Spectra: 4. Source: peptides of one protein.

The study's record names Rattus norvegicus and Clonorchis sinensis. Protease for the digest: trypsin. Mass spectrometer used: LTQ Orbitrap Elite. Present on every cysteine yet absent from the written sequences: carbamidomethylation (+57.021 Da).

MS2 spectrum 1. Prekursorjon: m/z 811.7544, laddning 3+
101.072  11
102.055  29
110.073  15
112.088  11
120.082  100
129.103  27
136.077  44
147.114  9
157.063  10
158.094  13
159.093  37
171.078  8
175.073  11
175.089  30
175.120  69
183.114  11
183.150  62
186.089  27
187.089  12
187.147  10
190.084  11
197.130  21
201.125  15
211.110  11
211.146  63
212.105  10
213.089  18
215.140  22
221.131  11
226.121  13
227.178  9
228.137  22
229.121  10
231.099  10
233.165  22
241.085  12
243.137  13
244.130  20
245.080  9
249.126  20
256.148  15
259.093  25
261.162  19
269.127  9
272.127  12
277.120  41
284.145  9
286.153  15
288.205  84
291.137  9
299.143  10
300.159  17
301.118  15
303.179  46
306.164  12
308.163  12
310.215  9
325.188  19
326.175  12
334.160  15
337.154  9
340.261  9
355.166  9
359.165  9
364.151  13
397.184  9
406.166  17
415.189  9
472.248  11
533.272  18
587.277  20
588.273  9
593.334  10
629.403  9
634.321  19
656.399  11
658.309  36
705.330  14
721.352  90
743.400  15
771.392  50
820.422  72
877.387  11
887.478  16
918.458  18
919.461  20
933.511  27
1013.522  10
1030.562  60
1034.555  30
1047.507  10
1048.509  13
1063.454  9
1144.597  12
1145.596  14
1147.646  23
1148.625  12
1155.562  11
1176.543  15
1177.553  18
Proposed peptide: KDEVDALFEELNPLVSTTEQR
Probability: 99%
Assigned peaks:
  175.120 y1 +R
  303.179 y2 +Q
  533.272 y4 +TE
  634.321 y5 +T
  721.352 y6 +S
  820.422 y7 +V
  933.511 y8 +L
  1030.562 y9 +P
  1144.597 y10 +N
  244.130 b2 +KD
  187.089 b3++ +E
  472.248 b4 +V
  587.277 b5 +D
  658.309 b6 +A
  771.392 b7 +L
  918.458 b8 +F
  1047.507 b9 +E
  1176.543 b10 +E
  158.094 y1-NH3
  286.153 y2-NH3
  1013.522 y9-NH3
  226.121 b2-H2O
  355.166 b3-H2O
  743.400 a7
  300.159 int(DAL)
  310.215 int(PLV)
  325.188 int(LNP)
  406.166 int(FEE)
  101.072 immonium Q
  102.055 immonium E
  112.088 immonium R-NH3
  120.082 immonium F
  919.461 b8 isotope
  1145.596 y10 isotope
  1177.553 b10 isotope

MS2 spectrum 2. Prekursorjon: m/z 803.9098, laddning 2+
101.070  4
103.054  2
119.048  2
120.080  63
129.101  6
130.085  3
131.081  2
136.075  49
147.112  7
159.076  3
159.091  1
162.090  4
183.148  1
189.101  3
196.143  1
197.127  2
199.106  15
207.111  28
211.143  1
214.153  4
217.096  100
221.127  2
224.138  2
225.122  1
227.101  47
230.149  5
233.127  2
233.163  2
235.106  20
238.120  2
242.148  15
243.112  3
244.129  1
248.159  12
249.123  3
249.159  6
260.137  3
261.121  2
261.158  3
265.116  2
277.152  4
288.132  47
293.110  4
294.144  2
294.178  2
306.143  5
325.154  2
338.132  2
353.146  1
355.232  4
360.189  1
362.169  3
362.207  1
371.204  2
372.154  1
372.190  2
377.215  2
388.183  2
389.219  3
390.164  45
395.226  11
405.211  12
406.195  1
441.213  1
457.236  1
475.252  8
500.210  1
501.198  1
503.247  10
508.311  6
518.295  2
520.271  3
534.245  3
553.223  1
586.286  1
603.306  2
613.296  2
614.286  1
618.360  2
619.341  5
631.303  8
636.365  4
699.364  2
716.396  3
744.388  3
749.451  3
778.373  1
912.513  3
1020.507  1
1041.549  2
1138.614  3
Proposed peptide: FSAYPEYIQLFTK
Probability: 99%
Assigned peaks:
  147.112 y1 +K
  248.159 y2 +T
  395.226 y3 +F
  508.311 y4 +L
  636.365 y5 +Q
  749.451 y6 +I
  912.513 y7 +Y
  1041.549 y8 +E
  1138.614 y9 +P
  235.106 b2 +FS
  306.143 b3 +A
  129.101 y1-H2O
  130.085 y1-NH3
  230.149 y2-H2O
  377.215 y3-H2O
  618.360 y5-H2O
  619.341 y5-NH3
  217.096 b2-H2O
  288.132 b3-H2O
  207.111 a2
  131.081 int(SA-CO)
  159.076 int(SA)
  199.106 int(PE-CO)
  214.153 int(IQ-CO)
  221.127 int(FT-CO)
  227.101 int(PE)
  233.127 int(YP-CO)
  233.163 int(LF-CO)
  242.148 int(IQ)
  249.123 int(FT)
  249.159 int(YI-CO)
  261.121 int(YP)
  261.158 int(LF)
  265.116 int(EY-CO)
  277.152 int(YI)
  293.110 int(EY)
  355.232 int(IQL)
  362.207 int(LFT)
  372.154 int(YPE-H2O)
  388.183 int(EYI-H2O)
  390.164 int(YPE)
  405.211 int(YIQ)
  406.195 int(EYI)
  503.247 int(PEYI)
  518.295 int(YIQL)
  553.223 int(YPEY)
  631.303 int(PEYIQ)
  744.388 int(PEYIQL)
  101.070 immonium Q
  120.080 immonium F
  136.075 immonium Y

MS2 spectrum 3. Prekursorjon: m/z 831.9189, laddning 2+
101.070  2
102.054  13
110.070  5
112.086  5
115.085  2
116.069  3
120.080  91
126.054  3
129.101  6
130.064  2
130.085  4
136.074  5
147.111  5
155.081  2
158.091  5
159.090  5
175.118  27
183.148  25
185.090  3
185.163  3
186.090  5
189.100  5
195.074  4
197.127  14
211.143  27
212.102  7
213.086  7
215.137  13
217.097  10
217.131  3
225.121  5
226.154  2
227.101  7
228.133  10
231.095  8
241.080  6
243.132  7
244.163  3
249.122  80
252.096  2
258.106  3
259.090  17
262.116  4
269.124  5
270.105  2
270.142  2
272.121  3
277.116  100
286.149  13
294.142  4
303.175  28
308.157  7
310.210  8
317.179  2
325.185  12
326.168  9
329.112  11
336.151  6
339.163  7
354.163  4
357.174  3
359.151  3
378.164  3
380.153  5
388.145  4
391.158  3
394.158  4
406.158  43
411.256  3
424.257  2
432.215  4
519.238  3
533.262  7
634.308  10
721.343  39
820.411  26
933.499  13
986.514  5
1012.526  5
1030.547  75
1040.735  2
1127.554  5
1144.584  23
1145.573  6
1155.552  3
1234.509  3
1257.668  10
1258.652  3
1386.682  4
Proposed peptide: FEELNPLVSTTEQR
Probability: 99%
Assigned peaks:
  175.118 y1 +R
  303.175 y2 +Q
  432.215 y3 +E
  533.262 y4 +T
  634.308 y5 +T
  721.343 y6 +S
  820.411 y7 +V
  933.499 y8 +L
  1030.547 y9 +P
  1144.584 y10 +N
  1257.668 y11 +L
  277.116 b2 +FE
  406.158 b3 +E
  519.238 b4 +L
  158.091 y1-NH3
  286.149 y2-NH3
  1012.526 y9-H2O
  1127.554 y10-NH3
  388.145 b3-H2O
  249.122 a2
  378.164 a3
  183.148 int(PL-CO)
  211.143 int(PL)
  212.102 int(NP)
  213.086 int(TE-H2O)
  215.137 int(EL-CO)
  225.121 int(EL-H2O)
  228.133 int(LN)
  231.095 int(TE)
  241.080 int(EE-H2O)
  243.132 int(EL)
  258.106 int(EQ)
  259.090 int(EE)
  310.210 int(PLV)
  325.185 int(LNP)
  339.163 int(ELN-H2O)
  357.174 int(ELN)
  359.151 int(TEQ)
  101.070 immonium Q
  102.054 immonium E
  112.086 immonium R-NH3
  120.080 immonium F

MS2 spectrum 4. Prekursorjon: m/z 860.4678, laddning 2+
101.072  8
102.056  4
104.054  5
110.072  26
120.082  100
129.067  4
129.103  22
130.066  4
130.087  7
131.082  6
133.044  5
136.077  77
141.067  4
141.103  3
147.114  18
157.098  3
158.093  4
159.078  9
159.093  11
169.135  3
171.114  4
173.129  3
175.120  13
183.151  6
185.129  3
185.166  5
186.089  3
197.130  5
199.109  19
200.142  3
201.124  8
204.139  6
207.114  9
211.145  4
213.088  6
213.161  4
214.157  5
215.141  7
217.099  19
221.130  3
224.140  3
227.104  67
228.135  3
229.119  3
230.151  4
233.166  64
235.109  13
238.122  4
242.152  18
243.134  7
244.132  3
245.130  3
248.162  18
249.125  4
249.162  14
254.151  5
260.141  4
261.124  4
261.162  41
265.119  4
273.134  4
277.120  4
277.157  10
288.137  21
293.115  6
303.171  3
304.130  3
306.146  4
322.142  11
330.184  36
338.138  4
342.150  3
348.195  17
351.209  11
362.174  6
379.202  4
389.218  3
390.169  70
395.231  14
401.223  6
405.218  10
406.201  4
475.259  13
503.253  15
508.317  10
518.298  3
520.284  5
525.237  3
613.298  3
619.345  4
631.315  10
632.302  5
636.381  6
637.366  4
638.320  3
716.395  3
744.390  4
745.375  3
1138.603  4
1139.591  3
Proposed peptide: LFSAYPEYIQLFTK
Probability: 99%
Assigned peaks:
  147.114 y1 +K
  248.162 y2 +T
  395.231 y3 +F
  508.317 y4 +L
  636.381 y5 +Q
  261.162 b2 +LF
  348.195 b3 +S
  129.103 y1-H2O
  130.087 y1-NH3
  230.151 y2-H2O
  619.345 y5-NH3
  330.184 b3-H2O
  401.223 b4-H2O
  233.166 a2
  288.137 int(FSA-H2O)
  304.130 int(SAY-H2O)
  306.146 int(FSA)
  322.142 int(SAY)
  389.218 int(QLF)
  390.169 int(YPE)
  405.218 int(YIQ)
  406.201 int(EYI)
  503.253 int(PEYI)
  518.298 int(YIQL)
  631.315 int(PEYIQ)
  101.072 immonium Q
  102.056 immonium E
  120.082 immonium F
  136.077 immonium Y

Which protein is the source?
Myoglobin (CSKR_112293, Q8T6J8, Clonorchis sinensis).

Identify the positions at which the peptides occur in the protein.
KDEVDALFEELNPLVSTTEQR (6-26), FEELNPLVSTTEQR (13-26), LFSAYPEYIQLFTK (37-50), FSAYPEYIQLFTK (38-50).

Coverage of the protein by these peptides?
The peptides include 35 of the 150 residues of the protein (23%).